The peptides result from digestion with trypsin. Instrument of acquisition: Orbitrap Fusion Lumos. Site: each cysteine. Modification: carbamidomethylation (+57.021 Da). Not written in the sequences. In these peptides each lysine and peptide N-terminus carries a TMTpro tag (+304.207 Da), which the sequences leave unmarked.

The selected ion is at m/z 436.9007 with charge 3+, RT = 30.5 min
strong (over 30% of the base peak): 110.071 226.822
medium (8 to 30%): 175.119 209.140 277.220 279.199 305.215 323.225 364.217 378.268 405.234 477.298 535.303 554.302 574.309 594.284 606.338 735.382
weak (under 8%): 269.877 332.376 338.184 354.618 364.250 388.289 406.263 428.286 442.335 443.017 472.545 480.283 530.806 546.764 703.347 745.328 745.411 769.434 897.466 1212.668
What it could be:
1. TEAEHVYR - 0.99
Modified residues: only the fixed ones | Monoisotopic mass: 1307.6795 Da | Error: +0.6 ppm | Intensity explained: 34% | Neutral mass: 1307.680 Da
Ion assignments:
* 110.07 = immonium H
* 175.12 = y1
* 305.22 = tag ion
* 338.18 = y2
* 378.27 = a1
* 406.26 = b1
* 535.30 = b2
* 574.31 = y4
* 606.34 = b3
* 703.35 = y5
* 735.38 = b4